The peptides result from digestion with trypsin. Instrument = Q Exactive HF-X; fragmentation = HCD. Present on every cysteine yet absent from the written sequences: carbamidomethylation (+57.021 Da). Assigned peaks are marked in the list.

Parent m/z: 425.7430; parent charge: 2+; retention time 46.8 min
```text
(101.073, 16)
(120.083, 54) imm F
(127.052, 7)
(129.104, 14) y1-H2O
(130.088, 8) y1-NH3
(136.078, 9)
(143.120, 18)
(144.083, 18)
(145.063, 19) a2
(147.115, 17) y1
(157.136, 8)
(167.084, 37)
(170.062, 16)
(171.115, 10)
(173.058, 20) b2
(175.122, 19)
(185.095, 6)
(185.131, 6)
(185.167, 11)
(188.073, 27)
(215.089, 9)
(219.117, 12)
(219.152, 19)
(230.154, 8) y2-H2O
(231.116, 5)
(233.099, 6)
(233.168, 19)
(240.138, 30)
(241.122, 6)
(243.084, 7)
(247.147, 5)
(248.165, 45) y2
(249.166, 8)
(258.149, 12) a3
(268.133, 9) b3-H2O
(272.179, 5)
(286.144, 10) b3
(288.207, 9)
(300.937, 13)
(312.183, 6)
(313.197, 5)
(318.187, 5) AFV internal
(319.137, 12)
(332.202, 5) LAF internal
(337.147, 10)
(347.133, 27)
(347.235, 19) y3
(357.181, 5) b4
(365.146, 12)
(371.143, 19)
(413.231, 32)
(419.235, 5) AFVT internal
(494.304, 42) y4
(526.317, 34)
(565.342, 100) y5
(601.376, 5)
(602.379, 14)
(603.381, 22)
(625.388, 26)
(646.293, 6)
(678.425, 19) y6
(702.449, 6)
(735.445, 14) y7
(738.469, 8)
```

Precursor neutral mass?
Neutral mass = 2 × (m/z − 1.00728) = 849.471 Da.

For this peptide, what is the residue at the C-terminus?
K = lysine.

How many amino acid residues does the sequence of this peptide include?
It contains 8 residues.

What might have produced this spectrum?
N[Deamidated]GLAFVTK, 99%

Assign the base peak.
That's y5 at m/z 565.342, in other words the last 5 residues (AFVTK), charge 1+.

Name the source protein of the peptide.
Peptidase M16 (CNY62_03405, A0A1D2KBB4, Brochothrix thermosphacta), residues 642 to 649 (other genes whose proteins hold it: 1).

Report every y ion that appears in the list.
y1, y2, y3, y4, y5, y6 and y7.

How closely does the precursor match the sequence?
Calculation gives m/z 425.7371, hence an error of +13.9 ppm.